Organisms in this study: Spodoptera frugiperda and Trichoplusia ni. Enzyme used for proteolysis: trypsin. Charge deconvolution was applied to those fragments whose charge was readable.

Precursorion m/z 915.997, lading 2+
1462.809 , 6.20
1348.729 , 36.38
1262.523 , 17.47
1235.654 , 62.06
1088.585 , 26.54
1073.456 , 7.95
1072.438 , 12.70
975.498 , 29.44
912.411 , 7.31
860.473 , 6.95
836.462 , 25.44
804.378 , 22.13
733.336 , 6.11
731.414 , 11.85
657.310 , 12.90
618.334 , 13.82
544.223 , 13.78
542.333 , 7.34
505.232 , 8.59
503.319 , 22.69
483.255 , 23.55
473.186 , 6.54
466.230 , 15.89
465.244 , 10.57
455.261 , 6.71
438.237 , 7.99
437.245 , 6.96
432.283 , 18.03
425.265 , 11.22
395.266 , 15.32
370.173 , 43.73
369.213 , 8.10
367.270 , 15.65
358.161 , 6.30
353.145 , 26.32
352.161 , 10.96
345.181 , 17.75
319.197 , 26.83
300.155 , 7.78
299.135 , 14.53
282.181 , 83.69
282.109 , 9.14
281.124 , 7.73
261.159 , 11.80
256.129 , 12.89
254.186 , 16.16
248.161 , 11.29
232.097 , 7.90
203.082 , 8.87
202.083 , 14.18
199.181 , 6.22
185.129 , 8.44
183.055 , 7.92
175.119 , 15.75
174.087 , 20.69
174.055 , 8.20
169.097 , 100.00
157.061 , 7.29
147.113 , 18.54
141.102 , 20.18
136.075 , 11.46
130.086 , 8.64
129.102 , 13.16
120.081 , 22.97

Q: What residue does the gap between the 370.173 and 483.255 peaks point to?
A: The gap amounts to 113.082; the matching residue is leucine or isoleucine (L/I) at residue mass 113.084.

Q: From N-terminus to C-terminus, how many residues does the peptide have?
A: 17 residues long.

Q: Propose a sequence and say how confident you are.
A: NSPAIIFIDEIDAIATK - 99%

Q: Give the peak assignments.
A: 120.081 is imm(F), 129.102 is y(1)-H2O, 130.086 is y(1)-NH3, 141.102 is int(PA-CO), 147.113 is y(1), 169.097 is int(PA), 174.087 is a(2), 185.129 is int(AI), 202.083 is b(2), 248.161 is y(2), 256.129 is int(SPA), 261.159 is int(IF), 281.124 is b(3)-H2O, 282.109 is b(3)-NH3, 282.181 is int(PAI), 299.135 is b(3), 300.155 is int(IDA), 319.197 is y(3), 352.161 is b(4)-H2O, 353.145 is b(4)-NH3, 358.161 is int(IDE), 369.213 is int(SPAI), 370.173 is b(4), 395.266 is int(PAII), 432.283 is y(4), 455.261 is a(5), 465.244 is b(5)-H2O, 466.230 is b(5)-NH3, 473.186 is int(DEID), 483.255 is b(5), 503.319 is y(5), 505.232 is int(FIDE), 542.333 is int(PAIIF), 731.414 is y(13)²⁺, 860.473 is y(8), 975.498 is y(9), 1088.585 is y(10), 1235.654 is y(11), 1348.729 is y(12)

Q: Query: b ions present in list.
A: b2, b3, b4 and b5.

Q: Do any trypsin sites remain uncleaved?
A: None.